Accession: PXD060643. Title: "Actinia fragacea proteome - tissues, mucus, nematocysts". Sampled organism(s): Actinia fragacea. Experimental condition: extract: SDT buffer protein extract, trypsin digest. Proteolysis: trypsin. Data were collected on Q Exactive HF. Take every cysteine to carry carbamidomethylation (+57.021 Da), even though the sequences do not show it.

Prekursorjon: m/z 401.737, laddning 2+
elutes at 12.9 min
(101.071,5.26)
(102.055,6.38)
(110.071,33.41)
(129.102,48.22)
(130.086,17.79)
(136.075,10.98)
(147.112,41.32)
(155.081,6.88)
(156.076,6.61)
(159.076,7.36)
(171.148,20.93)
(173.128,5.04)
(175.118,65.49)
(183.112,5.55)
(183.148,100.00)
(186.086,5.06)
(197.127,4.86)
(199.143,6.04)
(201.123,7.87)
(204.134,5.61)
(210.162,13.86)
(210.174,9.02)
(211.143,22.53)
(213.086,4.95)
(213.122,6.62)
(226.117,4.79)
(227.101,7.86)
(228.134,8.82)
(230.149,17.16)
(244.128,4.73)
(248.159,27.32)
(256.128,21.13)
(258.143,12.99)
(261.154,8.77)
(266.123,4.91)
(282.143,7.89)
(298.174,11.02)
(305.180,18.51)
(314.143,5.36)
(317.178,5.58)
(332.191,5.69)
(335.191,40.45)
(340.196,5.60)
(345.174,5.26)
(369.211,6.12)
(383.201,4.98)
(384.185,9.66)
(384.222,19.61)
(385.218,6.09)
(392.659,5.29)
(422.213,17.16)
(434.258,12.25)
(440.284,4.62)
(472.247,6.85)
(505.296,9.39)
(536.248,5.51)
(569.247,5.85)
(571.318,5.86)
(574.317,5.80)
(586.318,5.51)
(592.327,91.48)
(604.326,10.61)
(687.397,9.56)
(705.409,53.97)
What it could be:
1. PLSAVSTK, 99%
Matched intensity: 57%
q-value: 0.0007
Protein: Microtubule-associated protein futsch-like isoform X1 (LOC116292168, A0A6P8HHH8)
Protein positions: 1188-1195
Fragment ions: 147.112 y1+ +K | 248.159 y2+ +T | 335.191 y3+ +S | 434.258 y4+ +V | 505.296 y5+ +A | 592.327 y6+ +S | 705.409 y7+ +L | 211.143 b2+ +PL | 298.174 b3+ +S | 369.211 b4+ +A | 129.102 y1-H2O+ | 130.086 y1-NH3+ | 230.149 y2-H2O+ | 317.178 y3-H2O+ | 574.317 y6-H2O+ | 687.397 y7-H2O+ | 183.148 a2+ | 159.076 int. SA | 173.128 int. LS-CO | 183.112 int. LS-H2O | 201.123 int. LS | 258.143 int. SAV | 345.174 int. SAVS